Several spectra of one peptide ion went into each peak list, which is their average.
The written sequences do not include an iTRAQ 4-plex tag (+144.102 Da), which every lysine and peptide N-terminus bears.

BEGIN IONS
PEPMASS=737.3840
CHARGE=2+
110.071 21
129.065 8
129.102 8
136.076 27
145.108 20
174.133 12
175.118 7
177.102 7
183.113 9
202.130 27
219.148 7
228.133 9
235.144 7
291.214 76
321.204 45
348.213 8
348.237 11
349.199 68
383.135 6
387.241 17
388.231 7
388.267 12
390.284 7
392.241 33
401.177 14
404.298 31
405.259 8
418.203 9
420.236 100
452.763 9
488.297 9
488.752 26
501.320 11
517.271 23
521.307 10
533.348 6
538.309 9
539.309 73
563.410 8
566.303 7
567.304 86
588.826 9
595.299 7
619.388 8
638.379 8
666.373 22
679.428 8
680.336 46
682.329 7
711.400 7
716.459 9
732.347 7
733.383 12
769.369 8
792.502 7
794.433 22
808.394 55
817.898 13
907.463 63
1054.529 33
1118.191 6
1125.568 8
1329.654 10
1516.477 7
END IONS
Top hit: GFAFVQYVNER 0.99
Fragment assignments: imm Y (136.076), intact tag (145.108), a1 (174.133), y1 (175.118), b1 (202.130), int VQ (228.133), a2 (321.204), b2 (349.199), a3 (392.241), y3-NH3 (401.177), y3 (418.203), b3 (420.236), y4 (517.271), a4 (539.309), b4 (567.304), a5 (638.379), b5 (666.373), y5 (680.336), b6 (794.433), y6 (808.394), y7 (907.463), y8 (1054.529), y9 (1125.568)

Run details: The sample originates from Plasmodium falciparum. Note that fragmentation was by HCD.